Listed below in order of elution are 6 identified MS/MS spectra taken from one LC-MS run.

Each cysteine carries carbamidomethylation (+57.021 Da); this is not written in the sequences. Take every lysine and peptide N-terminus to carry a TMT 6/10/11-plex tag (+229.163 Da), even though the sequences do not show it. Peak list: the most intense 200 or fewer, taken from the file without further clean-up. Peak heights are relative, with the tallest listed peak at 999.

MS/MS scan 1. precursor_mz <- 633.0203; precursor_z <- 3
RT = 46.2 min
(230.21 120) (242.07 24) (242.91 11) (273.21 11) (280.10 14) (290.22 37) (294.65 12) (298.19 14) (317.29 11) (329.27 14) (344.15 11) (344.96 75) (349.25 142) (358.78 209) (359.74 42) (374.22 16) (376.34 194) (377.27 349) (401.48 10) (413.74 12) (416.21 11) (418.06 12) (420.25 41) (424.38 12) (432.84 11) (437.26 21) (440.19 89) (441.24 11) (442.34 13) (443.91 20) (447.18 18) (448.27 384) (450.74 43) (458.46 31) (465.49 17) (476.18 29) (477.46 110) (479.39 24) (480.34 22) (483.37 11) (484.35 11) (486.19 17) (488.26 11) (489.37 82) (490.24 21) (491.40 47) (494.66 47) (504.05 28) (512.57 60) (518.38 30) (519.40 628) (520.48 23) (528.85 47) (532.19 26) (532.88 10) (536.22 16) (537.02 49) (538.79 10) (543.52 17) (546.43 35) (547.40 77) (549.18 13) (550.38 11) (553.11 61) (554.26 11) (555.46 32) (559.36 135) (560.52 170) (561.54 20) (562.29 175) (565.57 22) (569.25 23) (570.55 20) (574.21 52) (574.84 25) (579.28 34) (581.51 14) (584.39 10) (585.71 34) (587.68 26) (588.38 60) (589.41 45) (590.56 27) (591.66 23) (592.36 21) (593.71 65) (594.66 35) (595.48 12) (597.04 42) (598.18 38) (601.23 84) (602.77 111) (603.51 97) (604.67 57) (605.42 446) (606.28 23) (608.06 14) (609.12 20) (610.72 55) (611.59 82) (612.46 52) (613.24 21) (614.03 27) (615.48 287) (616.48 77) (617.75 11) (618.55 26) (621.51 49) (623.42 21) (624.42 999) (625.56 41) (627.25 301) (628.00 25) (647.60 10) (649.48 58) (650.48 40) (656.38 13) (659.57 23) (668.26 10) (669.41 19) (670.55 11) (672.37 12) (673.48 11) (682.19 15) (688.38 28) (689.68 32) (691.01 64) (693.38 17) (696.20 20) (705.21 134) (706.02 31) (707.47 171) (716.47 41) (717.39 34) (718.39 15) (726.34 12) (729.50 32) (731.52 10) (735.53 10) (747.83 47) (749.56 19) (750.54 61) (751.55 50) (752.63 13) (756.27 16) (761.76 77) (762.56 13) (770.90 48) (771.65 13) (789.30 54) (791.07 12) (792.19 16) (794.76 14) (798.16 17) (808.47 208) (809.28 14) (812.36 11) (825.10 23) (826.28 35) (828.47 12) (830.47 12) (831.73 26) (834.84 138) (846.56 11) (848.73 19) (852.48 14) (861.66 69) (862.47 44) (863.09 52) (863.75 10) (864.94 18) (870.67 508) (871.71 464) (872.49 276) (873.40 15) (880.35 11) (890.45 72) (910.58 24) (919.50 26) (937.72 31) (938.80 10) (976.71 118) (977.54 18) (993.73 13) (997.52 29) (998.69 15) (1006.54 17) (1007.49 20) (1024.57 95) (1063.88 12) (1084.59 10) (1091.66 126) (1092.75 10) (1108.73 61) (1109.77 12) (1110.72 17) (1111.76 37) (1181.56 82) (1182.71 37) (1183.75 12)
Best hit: KEPSSCTCLK
Estimated confidence: near certain
PTMs: only the fixed ones
Share of listed intensity explained: 12%
Bond coverage: 7 of 9
Assignments: 358.78 (b2++), 376.34 (y1+), 489.37 (y2+), 490.24 (y2+ isotope), 559.36 (a1+), 627.25 (precursor-H2O+++), 649.48 (y3+), 705.21 (b8++), 716.47 (b2+), 750.54 (y4+), 910.58 (y5+), 997.52 (y6+), 998.69 (y6+ isotope), 1181.56 (y8+), 1182.71 (y8+ isotope)

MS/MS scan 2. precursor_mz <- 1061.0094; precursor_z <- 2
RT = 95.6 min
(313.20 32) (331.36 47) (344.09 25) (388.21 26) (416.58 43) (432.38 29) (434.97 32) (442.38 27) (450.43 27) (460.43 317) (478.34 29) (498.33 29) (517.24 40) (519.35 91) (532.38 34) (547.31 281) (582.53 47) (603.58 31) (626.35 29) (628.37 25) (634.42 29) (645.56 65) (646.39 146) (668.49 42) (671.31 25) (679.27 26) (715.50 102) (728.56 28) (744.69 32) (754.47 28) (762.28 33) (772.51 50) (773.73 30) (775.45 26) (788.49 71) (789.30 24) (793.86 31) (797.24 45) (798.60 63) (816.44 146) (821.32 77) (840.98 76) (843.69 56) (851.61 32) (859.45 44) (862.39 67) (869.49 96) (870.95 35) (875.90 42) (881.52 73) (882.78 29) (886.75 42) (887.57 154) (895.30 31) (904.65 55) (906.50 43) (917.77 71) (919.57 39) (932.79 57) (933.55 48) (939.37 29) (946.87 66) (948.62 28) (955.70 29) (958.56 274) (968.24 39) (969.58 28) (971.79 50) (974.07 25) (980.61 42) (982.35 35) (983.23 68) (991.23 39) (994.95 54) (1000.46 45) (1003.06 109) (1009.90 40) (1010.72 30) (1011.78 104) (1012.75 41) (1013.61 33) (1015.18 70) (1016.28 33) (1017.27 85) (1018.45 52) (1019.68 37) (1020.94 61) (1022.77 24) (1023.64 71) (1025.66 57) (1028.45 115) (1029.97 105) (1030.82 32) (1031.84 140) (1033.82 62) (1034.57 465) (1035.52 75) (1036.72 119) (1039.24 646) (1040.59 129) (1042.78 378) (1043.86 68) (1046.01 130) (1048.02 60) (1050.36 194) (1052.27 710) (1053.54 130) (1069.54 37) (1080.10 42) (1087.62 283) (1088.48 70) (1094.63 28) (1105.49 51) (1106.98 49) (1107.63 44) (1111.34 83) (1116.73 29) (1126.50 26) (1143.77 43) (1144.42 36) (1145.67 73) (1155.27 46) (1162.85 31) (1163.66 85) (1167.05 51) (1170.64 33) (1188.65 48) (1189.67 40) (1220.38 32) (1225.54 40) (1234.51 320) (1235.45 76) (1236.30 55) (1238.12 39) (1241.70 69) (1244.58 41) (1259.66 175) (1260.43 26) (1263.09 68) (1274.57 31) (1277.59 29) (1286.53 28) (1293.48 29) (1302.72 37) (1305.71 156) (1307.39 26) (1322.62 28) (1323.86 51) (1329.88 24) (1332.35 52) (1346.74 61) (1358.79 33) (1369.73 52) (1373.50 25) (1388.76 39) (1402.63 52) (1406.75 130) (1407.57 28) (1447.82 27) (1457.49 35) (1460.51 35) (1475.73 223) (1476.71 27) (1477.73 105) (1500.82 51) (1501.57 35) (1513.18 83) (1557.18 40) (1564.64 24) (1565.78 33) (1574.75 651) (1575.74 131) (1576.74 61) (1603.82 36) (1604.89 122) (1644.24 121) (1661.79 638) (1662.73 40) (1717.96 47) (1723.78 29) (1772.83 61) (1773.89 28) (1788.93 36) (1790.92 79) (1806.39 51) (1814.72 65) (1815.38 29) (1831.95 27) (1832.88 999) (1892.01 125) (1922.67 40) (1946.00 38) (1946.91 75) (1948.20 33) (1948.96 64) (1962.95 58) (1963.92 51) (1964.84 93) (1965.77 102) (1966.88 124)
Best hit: TESPATAAETASEELDNR
Estimated confidence: near certain
PTMs: only the fixed ones
Share of listed intensity explained: 48%
Bond coverage: 17 of 17
Assignments: 331.36 (b1+), 432.38 (a2+), 442.38 (b2-H2O+), 460.43 (b2+), 517.24 (y4+), 519.35 (a3+), 547.31 (b3+), 626.35 (b4-H2O+), 628.37 (y5-H2O+), 646.39 (y5+), 715.50 (b5+), 775.45 (y6+), 788.49 (a6+), 816.44 (b6+), 862.39 (y7+), 869.49 (b7-H2O+), 887.57 (b7+), 958.56 (b8+), 1034.57 (y9+), 1035.52 (y9+ isotope), 1052.27 (precursor-H2O++), 1069.54 (b9-H2O+), 1087.62 (b9+), 1088.48 (b9+ isotope), 1163.66 (y10+), 1170.64 (b10-H2O+), 1188.65 (b10+), 1189.67 (b10+ isotope), 1234.51 (y11+), 1235.45 (y11+ isotope), 1241.70 (b11-H2O+), 1259.66 (b11+), 1305.71 (y12+), 1346.74 (b12+), 1406.75 (y13+), 1407.57 (y13+ isotope), 1475.73 (b13+), 1476.71 (b13+ isotope), 1477.73 (y14+), 1574.75 (y15+), 1575.74 (y15+ isotope), 1604.89 (b14+), 1661.79 (y16+), 1662.73 (y16+ isotope), 1717.96 (b15+), 1772.83 (y17-H2O+), 1790.92 (y17+), 1832.88 (b16+), 1946.91 (b17+)

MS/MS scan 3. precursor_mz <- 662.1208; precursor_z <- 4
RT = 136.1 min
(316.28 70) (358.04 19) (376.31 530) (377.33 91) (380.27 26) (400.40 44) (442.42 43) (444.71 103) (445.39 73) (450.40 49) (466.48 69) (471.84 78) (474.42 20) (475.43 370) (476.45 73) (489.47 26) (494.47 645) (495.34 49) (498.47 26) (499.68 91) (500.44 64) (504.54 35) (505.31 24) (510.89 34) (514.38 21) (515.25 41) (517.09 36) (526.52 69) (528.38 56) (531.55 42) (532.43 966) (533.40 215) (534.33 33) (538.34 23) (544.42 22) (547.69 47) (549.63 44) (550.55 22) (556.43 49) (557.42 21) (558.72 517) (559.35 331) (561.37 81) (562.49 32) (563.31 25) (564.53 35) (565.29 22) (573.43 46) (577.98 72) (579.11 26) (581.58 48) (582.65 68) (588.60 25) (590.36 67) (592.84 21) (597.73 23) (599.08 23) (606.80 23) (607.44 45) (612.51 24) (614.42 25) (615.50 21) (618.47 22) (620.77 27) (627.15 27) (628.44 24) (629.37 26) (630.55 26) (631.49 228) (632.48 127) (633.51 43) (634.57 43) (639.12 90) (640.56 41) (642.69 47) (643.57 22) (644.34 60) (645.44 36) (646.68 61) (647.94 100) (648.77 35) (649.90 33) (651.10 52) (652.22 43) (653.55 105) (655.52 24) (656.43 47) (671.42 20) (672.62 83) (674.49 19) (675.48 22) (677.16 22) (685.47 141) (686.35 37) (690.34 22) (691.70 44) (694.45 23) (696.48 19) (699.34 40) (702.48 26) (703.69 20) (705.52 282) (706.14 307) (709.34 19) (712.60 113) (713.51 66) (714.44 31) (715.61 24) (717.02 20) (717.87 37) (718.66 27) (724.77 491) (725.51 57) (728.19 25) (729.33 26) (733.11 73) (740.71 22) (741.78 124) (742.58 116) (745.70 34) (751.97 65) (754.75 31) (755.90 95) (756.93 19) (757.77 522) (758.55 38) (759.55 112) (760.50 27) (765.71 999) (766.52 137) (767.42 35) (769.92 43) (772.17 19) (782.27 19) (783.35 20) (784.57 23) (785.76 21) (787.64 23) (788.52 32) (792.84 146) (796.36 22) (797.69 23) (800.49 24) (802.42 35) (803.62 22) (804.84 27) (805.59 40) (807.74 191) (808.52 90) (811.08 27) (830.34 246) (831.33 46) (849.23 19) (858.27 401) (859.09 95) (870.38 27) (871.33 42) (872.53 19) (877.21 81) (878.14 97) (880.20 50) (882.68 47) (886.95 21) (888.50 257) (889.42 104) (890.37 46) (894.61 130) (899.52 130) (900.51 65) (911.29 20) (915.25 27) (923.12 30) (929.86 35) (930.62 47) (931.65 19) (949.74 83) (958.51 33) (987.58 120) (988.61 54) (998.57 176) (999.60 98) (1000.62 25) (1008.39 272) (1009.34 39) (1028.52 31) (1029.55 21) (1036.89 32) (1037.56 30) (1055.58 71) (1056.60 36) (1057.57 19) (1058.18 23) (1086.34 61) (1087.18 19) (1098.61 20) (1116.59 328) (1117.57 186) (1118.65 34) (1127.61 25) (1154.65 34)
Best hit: VIMGEEVEPVGLMTGSGVVGVK
Estimated confidence: near certain
PTMs: only the fixed ones
Share of listed intensity explained: 42%
Bond coverage: 14 of 21
Assignments: 376.31 (y1+), 377.33 (y1+ isotope), 442.42 (b2+), 475.43 (y2+), 476.45 (y2+ isotope), 494.47 (b7++), 532.43 (y3+), 533.40 (y3+ isotope), 573.43 (b3+), 631.49 (y4+), 639.12 (y11++), 685.47 (b11++), 712.60 (y5-H2O+), 759.55 (b5+), 760.50 (b5+ isotope), 765.71 (y14++), 787.64 (y6+), 807.74 (b13++), 830.34 (y15++), 858.27 (b14++), 888.50 (b6+), 889.42 (b6+ isotope), 949.74 (b17-H2O++), 987.58 (b7+), 988.61 (b7+ isotope), 1008.39 (b18++ or y18++), 1116.59 (b8+), 1117.57 (b8+ isotope)

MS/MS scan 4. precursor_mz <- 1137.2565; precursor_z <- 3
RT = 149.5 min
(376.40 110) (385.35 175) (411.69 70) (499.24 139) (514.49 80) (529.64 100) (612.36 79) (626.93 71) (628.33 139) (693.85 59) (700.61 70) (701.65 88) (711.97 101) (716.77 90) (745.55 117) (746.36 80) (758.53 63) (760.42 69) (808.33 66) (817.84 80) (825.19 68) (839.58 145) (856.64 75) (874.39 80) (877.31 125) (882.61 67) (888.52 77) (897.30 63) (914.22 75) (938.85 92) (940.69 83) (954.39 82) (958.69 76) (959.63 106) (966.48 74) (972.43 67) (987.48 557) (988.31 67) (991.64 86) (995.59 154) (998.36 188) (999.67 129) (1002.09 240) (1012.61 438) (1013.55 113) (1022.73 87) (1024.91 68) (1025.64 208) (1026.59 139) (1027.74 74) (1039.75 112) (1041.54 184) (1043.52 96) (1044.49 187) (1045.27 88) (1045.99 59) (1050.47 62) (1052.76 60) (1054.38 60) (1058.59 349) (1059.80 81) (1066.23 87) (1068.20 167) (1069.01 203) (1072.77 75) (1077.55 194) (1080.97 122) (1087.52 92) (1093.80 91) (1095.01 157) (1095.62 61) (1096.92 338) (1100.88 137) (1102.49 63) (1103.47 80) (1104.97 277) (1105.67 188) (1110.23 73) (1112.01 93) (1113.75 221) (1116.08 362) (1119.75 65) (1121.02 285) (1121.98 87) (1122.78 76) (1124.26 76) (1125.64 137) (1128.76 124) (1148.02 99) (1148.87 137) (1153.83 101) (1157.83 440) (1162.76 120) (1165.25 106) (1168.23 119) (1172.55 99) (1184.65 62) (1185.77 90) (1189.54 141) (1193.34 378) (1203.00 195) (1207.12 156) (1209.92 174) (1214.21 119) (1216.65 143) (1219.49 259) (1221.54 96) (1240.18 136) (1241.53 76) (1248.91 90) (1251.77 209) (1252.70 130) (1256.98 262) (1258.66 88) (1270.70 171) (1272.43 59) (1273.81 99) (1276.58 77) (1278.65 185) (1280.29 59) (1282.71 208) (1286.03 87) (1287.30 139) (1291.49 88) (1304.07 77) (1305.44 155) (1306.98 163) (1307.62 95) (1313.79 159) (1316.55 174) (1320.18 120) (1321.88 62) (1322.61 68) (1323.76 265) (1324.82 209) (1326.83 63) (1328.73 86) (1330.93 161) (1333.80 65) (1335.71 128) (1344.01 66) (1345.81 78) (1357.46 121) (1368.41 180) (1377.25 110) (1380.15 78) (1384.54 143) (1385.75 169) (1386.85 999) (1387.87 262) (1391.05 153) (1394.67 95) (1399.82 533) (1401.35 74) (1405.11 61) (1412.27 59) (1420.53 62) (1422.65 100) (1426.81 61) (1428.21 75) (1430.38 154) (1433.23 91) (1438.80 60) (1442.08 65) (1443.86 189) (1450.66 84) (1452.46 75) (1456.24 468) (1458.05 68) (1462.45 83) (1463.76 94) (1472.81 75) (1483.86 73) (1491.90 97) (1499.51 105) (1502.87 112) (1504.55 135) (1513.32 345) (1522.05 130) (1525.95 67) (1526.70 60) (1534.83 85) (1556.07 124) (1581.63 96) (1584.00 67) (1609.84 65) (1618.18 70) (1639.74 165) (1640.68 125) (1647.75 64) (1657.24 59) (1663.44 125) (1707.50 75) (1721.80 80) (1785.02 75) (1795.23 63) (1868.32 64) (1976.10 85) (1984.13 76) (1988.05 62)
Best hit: ITWDELAASGLPSCDAAVNLAGENILNPLR
Estimated confidence: near certain
PTMs: only the fixed ones
Share of listed intensity explained: 25%
Bond coverage: 13 of 29
Assignments: 385.35 (y3+), 499.24 (y4+), 711.97 (y13++), 839.58 (y7+), 987.48 (b6+), 988.31 (b6+ isotope), 1012.61 (y19++), 1025.64 (y9+), 1026.59 (y9+ isotope), 1058.59 (b7+), 1069.01 (y20++), 1157.83 (b20++), 1193.34 (b21++), 1216.65 (b9+), 1323.76 (y12+), 1324.82 (y12+ isotope), 1386.85 (b11+), 1387.87 (b11+ isotope), 1399.82 (b25++), 1456.24 (b26++), 1513.32 (b27++), 1988.05 (b17+)

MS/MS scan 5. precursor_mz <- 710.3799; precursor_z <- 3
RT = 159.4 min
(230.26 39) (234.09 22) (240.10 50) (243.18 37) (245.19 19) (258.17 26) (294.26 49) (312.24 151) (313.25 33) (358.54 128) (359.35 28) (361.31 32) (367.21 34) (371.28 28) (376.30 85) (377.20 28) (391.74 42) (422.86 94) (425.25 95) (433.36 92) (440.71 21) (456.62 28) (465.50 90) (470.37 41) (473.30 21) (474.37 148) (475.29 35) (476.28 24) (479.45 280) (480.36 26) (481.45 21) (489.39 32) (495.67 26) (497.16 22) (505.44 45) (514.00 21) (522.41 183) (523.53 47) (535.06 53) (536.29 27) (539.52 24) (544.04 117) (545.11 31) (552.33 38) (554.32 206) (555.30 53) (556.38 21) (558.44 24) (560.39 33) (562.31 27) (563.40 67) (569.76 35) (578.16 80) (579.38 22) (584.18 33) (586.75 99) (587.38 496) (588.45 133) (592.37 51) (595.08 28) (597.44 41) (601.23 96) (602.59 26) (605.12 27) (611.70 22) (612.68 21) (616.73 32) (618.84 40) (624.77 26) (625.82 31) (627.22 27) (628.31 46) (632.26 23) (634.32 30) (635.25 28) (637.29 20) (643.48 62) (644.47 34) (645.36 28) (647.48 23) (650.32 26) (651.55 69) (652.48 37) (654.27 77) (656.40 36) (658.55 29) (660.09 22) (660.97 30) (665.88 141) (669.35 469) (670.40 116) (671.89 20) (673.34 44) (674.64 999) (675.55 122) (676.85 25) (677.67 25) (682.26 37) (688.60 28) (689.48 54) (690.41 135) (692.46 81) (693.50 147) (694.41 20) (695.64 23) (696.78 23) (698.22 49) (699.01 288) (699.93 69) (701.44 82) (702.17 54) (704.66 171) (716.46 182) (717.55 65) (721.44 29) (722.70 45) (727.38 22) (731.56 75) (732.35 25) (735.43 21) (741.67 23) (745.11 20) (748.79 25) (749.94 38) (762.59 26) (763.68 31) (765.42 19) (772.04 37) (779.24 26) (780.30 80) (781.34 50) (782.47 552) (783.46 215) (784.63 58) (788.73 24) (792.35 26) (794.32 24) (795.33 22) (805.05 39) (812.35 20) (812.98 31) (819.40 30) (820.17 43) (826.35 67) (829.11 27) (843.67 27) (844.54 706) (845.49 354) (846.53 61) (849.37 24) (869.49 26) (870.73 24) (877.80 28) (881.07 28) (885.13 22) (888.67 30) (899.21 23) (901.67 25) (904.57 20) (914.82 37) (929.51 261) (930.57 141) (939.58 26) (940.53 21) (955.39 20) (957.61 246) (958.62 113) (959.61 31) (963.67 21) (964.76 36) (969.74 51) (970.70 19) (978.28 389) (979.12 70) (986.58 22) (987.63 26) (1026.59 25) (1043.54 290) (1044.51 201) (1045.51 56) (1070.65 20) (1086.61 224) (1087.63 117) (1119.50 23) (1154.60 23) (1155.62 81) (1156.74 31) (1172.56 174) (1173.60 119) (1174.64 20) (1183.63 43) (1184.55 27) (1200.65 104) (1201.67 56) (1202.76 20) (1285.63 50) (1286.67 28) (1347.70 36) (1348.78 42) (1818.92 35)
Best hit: MLIEQLENFLDEIHR
Estimated confidence: near certain
PTMs: only the fixed ones
Share of listed intensity explained: 59%
Bond coverage: 14 of 14
Assignments: 312.24 (y2+), 361.31 (b1+), 422.86 (b5++), 425.25 (y3+), 465.50 (y7++), 474.37 (b2+), 475.29 (b2+ isotope), 479.45 (b6++), 522.41 (y8++), 544.04 (b7++), 554.32 (y4+), 555.30 (y4+ isotope), 586.75 (y9++), 587.38 (b3+), 588.45 (b3+ isotope), 601.23 (b8++), 669.35 (y5+), 670.40 (y5+ isotope), 674.64 (b9++), 704.66 (precursor-H2O+++), 716.46 (b4+), 717.55 (b4+ isotope), 782.47 (y6+), 783.46 (y6+ isotope), 844.54 (b5+), 845.49 (b5+ isotope), 929.51 (y7+), 930.57 (y7+ isotope), 939.58 (b6-H2O+), 957.61 (b6+), 958.62 (b6+ isotope), 978.28 (b14++), 1043.54 (y8+), 1044.51 (y8+ isotope), 1086.61 (b7+), 1087.63 (b7+ isotope), 1155.62 (y9-NH3+), 1156.74 (y9-NH3+ isotope), 1172.56 (y9+), 1173.60 (y9+ isotope), 1200.65 (b8+), 1201.67 (b8+ isotope), 1285.63 (y10+), 1286.67 (y10+ isotope), 1347.70 (b9+)

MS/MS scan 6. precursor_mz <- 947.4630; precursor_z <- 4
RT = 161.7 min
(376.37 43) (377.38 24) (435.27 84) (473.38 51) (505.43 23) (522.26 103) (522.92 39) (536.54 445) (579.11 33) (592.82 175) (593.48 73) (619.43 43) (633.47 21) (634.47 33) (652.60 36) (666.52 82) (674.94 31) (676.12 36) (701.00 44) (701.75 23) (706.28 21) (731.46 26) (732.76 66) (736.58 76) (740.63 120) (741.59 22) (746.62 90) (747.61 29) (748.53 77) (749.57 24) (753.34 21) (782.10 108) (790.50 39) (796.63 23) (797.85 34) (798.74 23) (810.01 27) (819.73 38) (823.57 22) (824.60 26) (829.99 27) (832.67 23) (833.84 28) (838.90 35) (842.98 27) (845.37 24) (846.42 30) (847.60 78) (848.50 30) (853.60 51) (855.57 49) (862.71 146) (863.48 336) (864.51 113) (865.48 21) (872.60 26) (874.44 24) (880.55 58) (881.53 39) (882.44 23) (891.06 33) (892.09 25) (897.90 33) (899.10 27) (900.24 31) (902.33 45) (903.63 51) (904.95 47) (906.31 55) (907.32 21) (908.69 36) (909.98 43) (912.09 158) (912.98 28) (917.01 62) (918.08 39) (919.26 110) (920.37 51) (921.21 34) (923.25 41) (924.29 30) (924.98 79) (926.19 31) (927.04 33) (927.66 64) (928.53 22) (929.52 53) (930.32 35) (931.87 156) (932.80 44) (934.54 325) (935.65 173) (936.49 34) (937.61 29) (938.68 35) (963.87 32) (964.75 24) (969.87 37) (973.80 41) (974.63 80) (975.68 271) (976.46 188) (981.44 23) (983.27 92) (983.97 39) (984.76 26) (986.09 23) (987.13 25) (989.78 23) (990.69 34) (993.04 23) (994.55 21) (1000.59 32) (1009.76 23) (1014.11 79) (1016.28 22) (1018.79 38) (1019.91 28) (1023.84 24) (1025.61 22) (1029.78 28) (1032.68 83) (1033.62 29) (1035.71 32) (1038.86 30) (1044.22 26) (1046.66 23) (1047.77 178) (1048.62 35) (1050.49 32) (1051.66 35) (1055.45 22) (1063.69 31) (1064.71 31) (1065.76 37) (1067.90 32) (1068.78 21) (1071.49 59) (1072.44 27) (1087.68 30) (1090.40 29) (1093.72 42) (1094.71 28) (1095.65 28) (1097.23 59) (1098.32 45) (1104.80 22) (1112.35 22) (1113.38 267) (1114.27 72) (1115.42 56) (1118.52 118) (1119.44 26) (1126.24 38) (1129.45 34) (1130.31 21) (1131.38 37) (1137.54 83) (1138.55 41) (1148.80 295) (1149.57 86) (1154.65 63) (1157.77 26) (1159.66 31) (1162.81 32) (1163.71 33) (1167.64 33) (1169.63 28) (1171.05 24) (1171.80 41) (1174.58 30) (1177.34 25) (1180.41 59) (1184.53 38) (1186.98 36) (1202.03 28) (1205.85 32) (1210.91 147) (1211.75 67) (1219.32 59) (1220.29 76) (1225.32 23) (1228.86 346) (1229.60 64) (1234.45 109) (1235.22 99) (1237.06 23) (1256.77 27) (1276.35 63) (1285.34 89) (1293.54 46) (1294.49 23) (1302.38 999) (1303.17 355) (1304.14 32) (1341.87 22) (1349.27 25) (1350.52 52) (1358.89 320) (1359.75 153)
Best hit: FQQDDAHIFCAMEQIEDEIKGCLDFLR
Estimated confidence: near certain
PTMs: only the fixed ones
Share of listed intensity explained: 43%
Bond coverage: 14 of 26
Assignments: 435.27 (y3+), 536.54 (b7++), 592.82 (b8++), 666.52 (b9++), 740.63 (y10++), 746.62 (b10++), 782.10 (b11++), 862.71 (y12++ or y19-H2O+++), 863.48 (b5+), 864.51 (b5+ isotope), 912.09 (b13++), 919.26 (y13++), 934.54 (b6+), 935.65 (b6+ isotope), 975.68 (y22+++ or b14++), 983.27 (y14++), 1032.68 (b15++), 1047.77 (y15++), 1071.49 (b7+), 1072.44 (b7+ isotope), 1113.38 (y16++), 1118.52 (b24+++), 1137.54 (y26+++), 1148.80 (y17++), 1228.86 (y18++), 1302.38 (y19++), 1358.89 (y20++)

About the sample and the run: The sample originates from Homo sapiens. The protease here was trypsin. MS instrument: Orbitrap Fusion Lumos | fragmentation: CID. Fragment m/z values are accurate only to about 0.5.